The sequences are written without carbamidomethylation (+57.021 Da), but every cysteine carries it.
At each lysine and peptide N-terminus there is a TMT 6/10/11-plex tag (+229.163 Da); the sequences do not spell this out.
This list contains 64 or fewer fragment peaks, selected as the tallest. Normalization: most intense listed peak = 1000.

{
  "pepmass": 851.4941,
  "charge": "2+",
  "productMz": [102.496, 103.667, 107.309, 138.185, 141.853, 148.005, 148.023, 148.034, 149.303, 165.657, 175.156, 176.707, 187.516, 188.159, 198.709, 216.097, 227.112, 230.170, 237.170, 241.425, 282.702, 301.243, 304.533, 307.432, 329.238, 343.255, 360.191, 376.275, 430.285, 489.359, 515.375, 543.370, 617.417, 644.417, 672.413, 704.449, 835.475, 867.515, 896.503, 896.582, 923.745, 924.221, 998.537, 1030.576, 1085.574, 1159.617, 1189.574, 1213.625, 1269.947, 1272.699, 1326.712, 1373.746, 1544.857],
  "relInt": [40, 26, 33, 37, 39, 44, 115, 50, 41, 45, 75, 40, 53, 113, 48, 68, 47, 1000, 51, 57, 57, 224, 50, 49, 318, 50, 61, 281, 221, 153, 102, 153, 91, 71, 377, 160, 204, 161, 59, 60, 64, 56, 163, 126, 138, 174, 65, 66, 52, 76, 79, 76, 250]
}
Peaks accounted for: y1 +K (376.275), y2 +L (489.359), y3 +Q (617.417), y4 +S (704.449), y5 +Y (867.515), y6 +Y (1030.576), y7 +E (1159.617), y8 +I (1272.699), y9 +T (1373.746), b1 +V (329.238), b2 +T (430.285), b3 +I (543.370), b4 +E (672.413), b5 +Y (835.475), b6 +Y (998.537), b7 +S (1085.574), b8 +Q (1213.625), b9 +L (1326.712), a1 (301.243), a3 (515.375), a4 (644.417), int(SQ) (216.097), cleaved tag (230.170)
Proposed sequence: VTIEYYSQLK
Conf.: 99%
Lower-ranked matches: none
PTMs: only the fixed ones | Chemical formula: C74[13C]8H130N14[15N]2O22 | Monoisotopic mass: 1700.9755 Da | Precursor error: -1.1 ppm | Backbone bonds with an ion: 9 of 9 | From protein: 4-trimethylaminobutyraldehyde dehydrogenase (Aldh9a1, Q9JLJ2) | Position in protein: 472-481 | Organism: Mus musculus | Neutral mass: 1700.974 Da

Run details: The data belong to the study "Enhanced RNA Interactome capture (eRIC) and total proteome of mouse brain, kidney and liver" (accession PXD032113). Organism: Mus musculus. Sample details: strain: C57BL/6J; genotype: wild type. Digest: trypsin. Which instrument? Orbitrap Fusion Lumos.